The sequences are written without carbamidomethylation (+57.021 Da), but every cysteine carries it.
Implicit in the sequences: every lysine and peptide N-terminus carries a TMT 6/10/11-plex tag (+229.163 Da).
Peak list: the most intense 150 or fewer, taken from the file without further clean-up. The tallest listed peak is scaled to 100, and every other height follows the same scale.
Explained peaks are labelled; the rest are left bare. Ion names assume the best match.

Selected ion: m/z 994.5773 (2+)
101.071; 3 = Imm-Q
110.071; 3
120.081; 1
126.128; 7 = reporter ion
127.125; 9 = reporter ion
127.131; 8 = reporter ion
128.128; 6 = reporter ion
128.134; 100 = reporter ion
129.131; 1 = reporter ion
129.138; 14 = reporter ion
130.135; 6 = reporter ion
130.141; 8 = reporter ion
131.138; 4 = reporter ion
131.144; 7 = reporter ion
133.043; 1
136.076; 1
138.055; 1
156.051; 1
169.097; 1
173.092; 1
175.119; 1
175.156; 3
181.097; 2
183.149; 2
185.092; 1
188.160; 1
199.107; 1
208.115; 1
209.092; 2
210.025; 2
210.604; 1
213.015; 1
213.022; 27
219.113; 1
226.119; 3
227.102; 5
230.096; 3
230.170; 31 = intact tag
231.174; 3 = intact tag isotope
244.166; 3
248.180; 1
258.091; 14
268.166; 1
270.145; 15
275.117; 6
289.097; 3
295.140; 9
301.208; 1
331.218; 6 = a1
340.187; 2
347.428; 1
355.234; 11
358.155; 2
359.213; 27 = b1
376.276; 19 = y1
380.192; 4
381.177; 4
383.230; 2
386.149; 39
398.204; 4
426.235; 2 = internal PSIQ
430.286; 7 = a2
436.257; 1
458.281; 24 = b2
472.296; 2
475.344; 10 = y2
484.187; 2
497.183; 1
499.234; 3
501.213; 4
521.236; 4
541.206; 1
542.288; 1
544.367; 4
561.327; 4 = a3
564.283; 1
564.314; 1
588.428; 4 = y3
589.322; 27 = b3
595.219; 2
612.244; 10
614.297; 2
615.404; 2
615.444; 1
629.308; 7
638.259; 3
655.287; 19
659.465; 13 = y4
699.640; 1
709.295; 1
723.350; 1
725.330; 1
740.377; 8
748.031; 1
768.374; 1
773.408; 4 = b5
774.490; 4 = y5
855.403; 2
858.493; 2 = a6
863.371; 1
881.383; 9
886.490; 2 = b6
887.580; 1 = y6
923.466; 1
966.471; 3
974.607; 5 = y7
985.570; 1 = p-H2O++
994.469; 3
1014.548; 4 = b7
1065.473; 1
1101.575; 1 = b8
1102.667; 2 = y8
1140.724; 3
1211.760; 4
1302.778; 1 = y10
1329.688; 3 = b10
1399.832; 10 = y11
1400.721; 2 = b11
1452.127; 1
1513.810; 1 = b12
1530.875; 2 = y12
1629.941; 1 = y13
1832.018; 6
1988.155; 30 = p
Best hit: EVMPSIQSLDALVK
Confidence: very high
Modified residues: only the fixed ones; Formula: C83[13C]8H156N18[15N]2O26S; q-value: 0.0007; From protein: Gastrokine-1 (GKN1, Q9NS71); Residues: 89-102; Species: Homo sapiens; Precursor neutral mass: 1987.140 Da

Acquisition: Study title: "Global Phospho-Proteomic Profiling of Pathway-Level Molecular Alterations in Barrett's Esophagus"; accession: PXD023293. The sample comes from Homo sapiens. Enzyme: trypsin. MS used: Q Exactive HF-X. Multiply charged fragments may be listed at their singly charged m/z, since the data were charge-deconvoluted.